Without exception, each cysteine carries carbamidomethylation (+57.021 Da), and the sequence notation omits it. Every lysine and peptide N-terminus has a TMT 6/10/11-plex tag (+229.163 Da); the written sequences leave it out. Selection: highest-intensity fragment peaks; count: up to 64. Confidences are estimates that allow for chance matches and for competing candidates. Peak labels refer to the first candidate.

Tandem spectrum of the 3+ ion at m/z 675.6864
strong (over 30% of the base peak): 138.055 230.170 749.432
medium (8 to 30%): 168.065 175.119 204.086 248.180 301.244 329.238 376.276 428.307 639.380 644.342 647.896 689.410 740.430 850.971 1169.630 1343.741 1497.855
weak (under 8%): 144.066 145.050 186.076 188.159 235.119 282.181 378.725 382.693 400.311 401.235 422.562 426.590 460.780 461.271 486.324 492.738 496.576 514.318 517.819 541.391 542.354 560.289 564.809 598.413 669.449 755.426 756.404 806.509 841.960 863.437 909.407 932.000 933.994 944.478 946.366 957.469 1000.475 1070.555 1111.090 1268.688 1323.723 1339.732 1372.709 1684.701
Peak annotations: y1 (175.12), b1 (329.24), b2 (428.31), b3 (541.39), b4 (598.41), b5 (669.45), b6 (806.51), b7^2 (460.78), a1 (301.24), a2 (400.31), HexNAc fragment oxonium (138.06), HexNAc fragment oxonium (144.07), HexNAc-2H2O oxonium (168.07), HexNAc-H2O oxonium (186.08), HexNAc oxonium (204.09), Y0^2 (647.90), Y1^2 (749.43), Y2^2 (850.97), Y3^2 (932.00), Y1 (1497.86), whole tag (230.17)
Putative IDs:
1. VVLGAHN[Glycan:HexNAc2Hex2]LSR [probable, 90%]
Monoisotopic mass: 2024.0364 Da
Error: +0.5 ppm
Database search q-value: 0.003
Protein match: Neutrophil elastase (ELANE, P08246)
Taxon: Homo sapiens
Neutral mass: 2024.037 Da

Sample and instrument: Taxon: Homo sapiens. Cryo-pulverized tissue lysed in 8 M urea, reduced, alkylated, LysC/trypsin digested, TMT 10-plex labelled, high-pH reversed-phase fractionated (24 fractions), nanoLC C18 50 cm, 180 min gradient, Q Exactive DDA HCD. The sample: material: lung tissue; clinical group: never-smoker lung adenocarcinoma without EGFR or ALK alteration; extract: tryptic peptides, high-pH reversed-phase fraction, global proteome; fraction: 10. Proteins were cut into peptides with trypsin. The measurements used Q Exactive as the mass spectrometer and HCD for fragmentation.